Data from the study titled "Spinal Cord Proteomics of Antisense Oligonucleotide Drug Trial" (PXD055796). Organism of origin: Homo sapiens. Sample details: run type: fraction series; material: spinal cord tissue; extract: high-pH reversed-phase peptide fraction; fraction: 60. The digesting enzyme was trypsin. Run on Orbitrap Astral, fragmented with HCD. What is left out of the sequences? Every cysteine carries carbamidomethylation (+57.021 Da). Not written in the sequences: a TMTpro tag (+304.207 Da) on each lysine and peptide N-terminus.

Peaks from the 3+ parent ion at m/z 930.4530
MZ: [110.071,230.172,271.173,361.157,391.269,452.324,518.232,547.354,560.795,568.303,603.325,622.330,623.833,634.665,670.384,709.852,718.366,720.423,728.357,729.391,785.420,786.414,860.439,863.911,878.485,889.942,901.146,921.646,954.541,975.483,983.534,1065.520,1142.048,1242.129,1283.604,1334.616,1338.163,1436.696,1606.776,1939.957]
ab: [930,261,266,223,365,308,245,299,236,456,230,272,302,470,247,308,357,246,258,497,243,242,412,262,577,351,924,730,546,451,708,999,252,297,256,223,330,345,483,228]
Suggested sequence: NYFGPVHSM(+15.99)EELPGYEETLTR
P(correct): 0.60
Alternatives: other, 0.40
Observed mass: 2788.337 Da
Peak labels: {"imm(H)": 110.071, "a(1)": 391.269, "y(12)-H2O²⁺": 709.852, "b(3)": 729.391, "b(4)": 786.414, "y(9)": 1065.520, "y(12)": 1436.696}